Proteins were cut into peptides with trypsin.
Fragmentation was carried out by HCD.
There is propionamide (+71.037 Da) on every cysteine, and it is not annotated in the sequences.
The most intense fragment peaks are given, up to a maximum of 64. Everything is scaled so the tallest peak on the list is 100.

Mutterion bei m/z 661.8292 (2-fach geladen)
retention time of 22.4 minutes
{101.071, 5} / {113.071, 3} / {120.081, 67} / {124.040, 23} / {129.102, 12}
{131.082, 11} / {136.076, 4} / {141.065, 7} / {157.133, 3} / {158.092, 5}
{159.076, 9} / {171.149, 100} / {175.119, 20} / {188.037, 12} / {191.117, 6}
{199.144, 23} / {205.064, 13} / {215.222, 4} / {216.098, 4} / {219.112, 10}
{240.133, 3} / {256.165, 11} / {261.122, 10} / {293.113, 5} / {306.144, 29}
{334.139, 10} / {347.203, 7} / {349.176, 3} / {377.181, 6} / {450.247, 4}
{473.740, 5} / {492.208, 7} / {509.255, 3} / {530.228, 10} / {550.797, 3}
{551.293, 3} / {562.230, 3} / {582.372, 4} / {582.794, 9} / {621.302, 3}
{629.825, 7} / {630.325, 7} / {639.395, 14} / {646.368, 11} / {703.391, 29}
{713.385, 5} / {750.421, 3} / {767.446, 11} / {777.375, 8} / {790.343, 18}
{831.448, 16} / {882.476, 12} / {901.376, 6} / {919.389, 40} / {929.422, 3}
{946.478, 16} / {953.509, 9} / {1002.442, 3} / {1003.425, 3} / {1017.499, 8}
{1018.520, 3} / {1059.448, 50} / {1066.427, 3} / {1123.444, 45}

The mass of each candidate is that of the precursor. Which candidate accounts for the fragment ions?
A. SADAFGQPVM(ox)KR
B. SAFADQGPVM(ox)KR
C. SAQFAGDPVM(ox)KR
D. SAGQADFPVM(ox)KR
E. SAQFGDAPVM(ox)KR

Answer: B

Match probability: 0.99
Marked peaks: 101.071: immonium Q | 120.081: immonium F | 131.082: a2+ | 141.065: b2-H2O+ | 158.092: y1-NH3+ | 159.076: b2+ | 175.119: y1+ | 306.144: b3+ | 334.139: internal FAD | 377.181: b4+ | 450.247: y3+ | 473.740: y8++ | 492.208: b5+ | 509.255: y9++ | 550.797: y10-CH4SO++ | 582.372: y5-CH4SO+ | 582.794: y10++ | 629.825: prec-CH4SO++ | 630.325: prec-CH4SO++ M+1 | 639.395: y6-CH4SO+ | 646.368: y5+ | 703.391: y6+ | 767.446: y7-CH4SO+ | 831.448: y7+ | 882.476: y8-CH4SO+ | 946.478: y8+ | 953.509: y9-CH4SO+ | 1002.442: b10-H2O+ | 1003.425: b10-NH3+